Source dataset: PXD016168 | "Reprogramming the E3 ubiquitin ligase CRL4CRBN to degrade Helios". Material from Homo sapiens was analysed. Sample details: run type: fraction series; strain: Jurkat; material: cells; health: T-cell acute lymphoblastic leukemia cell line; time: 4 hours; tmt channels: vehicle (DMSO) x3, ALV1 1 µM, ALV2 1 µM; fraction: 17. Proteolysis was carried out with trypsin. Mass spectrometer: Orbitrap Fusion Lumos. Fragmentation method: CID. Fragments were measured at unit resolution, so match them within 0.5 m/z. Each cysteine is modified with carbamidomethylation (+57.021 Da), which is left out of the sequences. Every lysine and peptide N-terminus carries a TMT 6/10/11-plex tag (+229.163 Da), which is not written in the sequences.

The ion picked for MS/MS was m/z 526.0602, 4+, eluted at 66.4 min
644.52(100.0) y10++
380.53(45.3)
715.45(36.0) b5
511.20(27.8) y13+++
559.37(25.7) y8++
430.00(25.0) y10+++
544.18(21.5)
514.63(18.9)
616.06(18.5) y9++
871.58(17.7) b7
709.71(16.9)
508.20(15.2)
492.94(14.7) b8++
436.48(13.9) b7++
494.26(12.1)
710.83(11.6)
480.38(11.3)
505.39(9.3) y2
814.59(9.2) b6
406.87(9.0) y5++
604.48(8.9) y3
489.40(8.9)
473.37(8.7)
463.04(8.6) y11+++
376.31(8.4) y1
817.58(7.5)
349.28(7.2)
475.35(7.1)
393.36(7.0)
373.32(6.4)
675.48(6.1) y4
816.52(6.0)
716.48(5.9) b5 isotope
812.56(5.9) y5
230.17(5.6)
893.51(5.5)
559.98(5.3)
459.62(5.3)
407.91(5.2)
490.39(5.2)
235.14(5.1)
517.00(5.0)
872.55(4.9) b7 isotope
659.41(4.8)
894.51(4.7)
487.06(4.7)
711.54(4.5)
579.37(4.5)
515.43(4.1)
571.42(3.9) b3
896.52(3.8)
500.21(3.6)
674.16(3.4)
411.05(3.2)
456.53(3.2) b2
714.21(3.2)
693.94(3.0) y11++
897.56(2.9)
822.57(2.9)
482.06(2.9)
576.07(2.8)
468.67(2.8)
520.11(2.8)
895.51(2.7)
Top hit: LIDSGVGLAPHHAVEK
Estimated probability: 99%
Also possible: n/a
PTMs: only the fixed ones
Precursor error: +0.9 ppm
Explained intensity: 53%
Backbone bonds with an ion: 11 of 15
Protein match: Lysine-specific demethylase 5A (KDM5A, P29375)
Organism: Homo sapiens
Observed mass: 2100.212 Da